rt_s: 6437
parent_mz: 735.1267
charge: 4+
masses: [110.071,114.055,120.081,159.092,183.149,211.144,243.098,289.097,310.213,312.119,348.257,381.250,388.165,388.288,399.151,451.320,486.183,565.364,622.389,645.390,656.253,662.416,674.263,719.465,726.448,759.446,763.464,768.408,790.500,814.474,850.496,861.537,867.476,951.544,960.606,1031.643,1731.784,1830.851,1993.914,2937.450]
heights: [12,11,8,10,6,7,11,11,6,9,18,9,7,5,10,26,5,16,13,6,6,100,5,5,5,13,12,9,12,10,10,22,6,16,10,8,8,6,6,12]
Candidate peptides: {"[Acetyl]-AESSSTSWELPLVAVC[Carbamidomethyl]QVTSTPNK[TMTpro]": "good, 90%"}
Modifications: acetylation on the N-terminus, carbamidomethylation on C16 and a TMTpro tag on K24; Mass error: +0.5 ppm; Explained intensity: 60%; Bonds covered: 8 of 23; Taxon: Rattus norvegicus; Measured neutral mass: 2936.478 Da; Stretches of unproven order: S3-V18
Identified fragments: y3 at 662.416, y1 at 451.320, y2 at 565.364, y6 at 951.544, y4 at 763.464, b1 at 114.055, int(C[Carbamidomethyl]Q) at 289.097, b2 at 243.098, b4-H2O at 399.151, y5 at 850.496, Imm-W at 159.092, int(PLVA) at 381.250, b3-H2O at 312.119, int(VC[Carbamidomethyl]Q) at 388.165, int(LP) at 211.144, y3-NH3 at 645.390, int(PLV) at 310.213, int(LP-CO) at 183.149, b7-H2O at 674.263, b5-H2O at 486.183

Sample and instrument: Material from Rattus norvegicus was analysed. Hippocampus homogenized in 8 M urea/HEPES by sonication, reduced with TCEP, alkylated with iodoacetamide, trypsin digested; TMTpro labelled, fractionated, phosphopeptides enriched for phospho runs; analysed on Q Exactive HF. The sample: material: hippocampus; time: young adult (8 weeks old at start); tmt mix: ethanol gavage and water gavage rats; fraction: 3. Enzyme used for proteolysis: trypsin. For these measurements the instrument was Q Exactive HF.